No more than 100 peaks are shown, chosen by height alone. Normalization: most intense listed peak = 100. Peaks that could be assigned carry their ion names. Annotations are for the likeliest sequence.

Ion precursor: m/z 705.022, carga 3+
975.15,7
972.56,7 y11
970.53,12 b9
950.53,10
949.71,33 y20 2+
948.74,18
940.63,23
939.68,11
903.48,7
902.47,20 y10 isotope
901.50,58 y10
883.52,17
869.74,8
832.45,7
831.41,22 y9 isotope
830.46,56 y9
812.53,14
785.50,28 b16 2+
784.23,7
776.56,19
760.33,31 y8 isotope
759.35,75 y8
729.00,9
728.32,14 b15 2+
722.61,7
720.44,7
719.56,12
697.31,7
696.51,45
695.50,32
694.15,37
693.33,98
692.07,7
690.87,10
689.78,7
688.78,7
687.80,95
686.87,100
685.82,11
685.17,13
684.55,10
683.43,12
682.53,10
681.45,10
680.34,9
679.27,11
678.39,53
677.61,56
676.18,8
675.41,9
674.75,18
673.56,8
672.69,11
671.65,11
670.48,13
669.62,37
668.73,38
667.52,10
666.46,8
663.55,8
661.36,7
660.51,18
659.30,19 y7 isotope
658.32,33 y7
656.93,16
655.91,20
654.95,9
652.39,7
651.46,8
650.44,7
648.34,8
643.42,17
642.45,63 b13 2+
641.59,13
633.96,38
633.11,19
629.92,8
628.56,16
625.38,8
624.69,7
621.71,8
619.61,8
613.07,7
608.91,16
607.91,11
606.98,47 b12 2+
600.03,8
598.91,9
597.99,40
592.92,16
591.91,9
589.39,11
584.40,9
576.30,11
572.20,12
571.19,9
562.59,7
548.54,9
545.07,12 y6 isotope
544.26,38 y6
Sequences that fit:
#1 SQSEDKPVVNGAAATNPAGTAK [secure, 99%]
PTMs: none
Calculated monoisotopic mass: 2112.0447 Da
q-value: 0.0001
Protein match: Uncharacterized protein (CHLRE_06g289950v5, A0A2K3DQ74)
Taxon: Chlamydomonas reinhardtii
Neutral mass: 2112.044 Da
Order not shown by the fragments: S1-Q2, S3-V9, N10-G11, P17-K22

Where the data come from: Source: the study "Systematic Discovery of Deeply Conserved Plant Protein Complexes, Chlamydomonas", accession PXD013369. The sample analysed here came from Chlamydomonas reinhardtii. The sample: run type: fraction series; material: whole cells; fraction: 50. Protease for the digest: trypsin. Fragmentation = CID. Expect fragment mass errors of up to 0.5 m/z.